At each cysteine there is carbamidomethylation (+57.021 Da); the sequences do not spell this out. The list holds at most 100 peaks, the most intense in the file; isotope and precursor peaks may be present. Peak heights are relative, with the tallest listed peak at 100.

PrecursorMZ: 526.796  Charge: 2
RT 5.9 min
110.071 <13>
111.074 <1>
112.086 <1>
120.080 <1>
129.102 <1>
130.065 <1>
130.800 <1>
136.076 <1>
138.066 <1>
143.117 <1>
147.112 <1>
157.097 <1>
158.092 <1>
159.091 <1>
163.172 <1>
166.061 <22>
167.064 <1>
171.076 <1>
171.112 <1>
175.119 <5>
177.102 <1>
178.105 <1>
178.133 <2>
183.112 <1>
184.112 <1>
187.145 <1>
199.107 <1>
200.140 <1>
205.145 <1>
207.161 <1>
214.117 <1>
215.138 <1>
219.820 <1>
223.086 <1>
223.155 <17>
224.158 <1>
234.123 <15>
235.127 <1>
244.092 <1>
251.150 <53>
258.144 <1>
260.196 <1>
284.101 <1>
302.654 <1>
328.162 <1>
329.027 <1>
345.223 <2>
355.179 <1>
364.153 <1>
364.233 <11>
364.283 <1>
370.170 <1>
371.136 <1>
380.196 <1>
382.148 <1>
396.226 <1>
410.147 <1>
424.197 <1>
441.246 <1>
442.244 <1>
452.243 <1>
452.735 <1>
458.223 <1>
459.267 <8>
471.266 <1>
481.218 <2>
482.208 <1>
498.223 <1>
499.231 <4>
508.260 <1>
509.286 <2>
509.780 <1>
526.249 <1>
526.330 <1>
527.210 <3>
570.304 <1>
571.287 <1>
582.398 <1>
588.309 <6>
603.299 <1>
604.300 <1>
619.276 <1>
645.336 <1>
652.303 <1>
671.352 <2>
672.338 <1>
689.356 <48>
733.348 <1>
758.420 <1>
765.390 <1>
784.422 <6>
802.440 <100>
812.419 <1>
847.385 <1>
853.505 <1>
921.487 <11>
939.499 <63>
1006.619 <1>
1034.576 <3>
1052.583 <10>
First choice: IHLTENGIR
Match confidence: 50%
Alternatives: IHLTENGLR (prob. 50%)
Leucine and isoleucine cannot be told apart here.
Ion assignments for the leading candidate: y1 = 175.12, y3 = 345.22, y4 = 459.27, y5 = 588.31, y6 = 689.36, y7 = 802.44, y8 = 939.50, b2 = 251.15, b3 = 364.23, b7 = 765.39, y1-NH3 = 158.09, y4-NH3 = 442.24, y5-H2O = 570.30, y5-NH3 = 571.29, y6-H2O = 671.35, y8-H2O = 921.49, a2 = 223.16, precursor = 1052.58, internal GI-CO = 143.12, internal GI = 171.11, internal LT-CO = 187.15, internal LT = 215.14, internal EN = 244.09, internal LTEN = 458.22, immonium H = 110.07, immonium R-NH3 = 112.09, immonium H+i = 111.07, a2+i = 224.16

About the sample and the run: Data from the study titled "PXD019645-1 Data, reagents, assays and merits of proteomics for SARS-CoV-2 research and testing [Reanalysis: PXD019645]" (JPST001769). Protein cleavage by trypsin. The peptides were measured on Orbitrap Fusion Lumos.